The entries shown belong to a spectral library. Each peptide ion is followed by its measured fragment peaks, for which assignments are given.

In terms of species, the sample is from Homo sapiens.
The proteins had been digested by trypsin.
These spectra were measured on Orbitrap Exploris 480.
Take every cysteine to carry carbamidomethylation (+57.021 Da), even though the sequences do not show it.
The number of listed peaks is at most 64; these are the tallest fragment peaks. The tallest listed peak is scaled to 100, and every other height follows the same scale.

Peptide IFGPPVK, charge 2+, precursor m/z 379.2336
101.071 | 2.9
103.021 | 33.4
105.017 | 5.0
110.072 | 4.7
115.021 | 8.9
118.998 | 8.0
120.081 | 49.0 <Imm-F>
120.092 | 2.4
120.995 | 4.3
121.032 | 7.0
127.087 | 8.6 <internal GP-CO>
129.102 | 8.0 <y(1)-H2O>
130.065 | 14.7
130.087 | 4.0 <y(1)-NH3>
132.081 | 4.5
134.993 | 23.1
136.076 | 7.3
136.989 | 13.0
147.113 | 8.6 <y(1)>
153.004 | 10.7
155.000 | 2.5
155.082 | 8.1 <internal GP>
157.135 | 2.5
159.092 | 11.6
160.043 | 19.5
161.028 | 2.6
170.061 | 4.4
173.130 | 3.0
175.120 | 4.7
176.020 | 3.5
178.053 | 18.8
197.130 | 2.8 <internal PV>
201.124 | 2.7
208.135 | 3.8
209.137 | 4.2
210.026 | 6.4
212.041 | 2.9
233.165 | 52.8 <a(2)>
235.144 | 2.5
236.147 | 2.6
252.134 | 8.5 <internal GPP>
252.962 | 7.9
261.160 | 11.3 <b(2)>
293.189 | 2.5
294.031 | 3.0
294.188 | 14.1
312.196 | 2.5
322.694 | 5.4 <y(6)^2>
323.209 | 8.6
324.148 | 2.9
343.235 | 8.9 <y(3)>
351.204 | 7.2 <internal GPPV>
362.075 | 21.7
416.263 | 3.8
440.286 | 22.4 <y(4)>
473.286 | 6.2
479.301 | 4.7
497.309 | 100.0 <y(5)>
529.347 | 2.6
545.310 | 3.0
571.267 | 3.6
611.254 | 2.8
644.377 | 97.1 <y(6)>
659.360 | 6.5
Probability: 0.98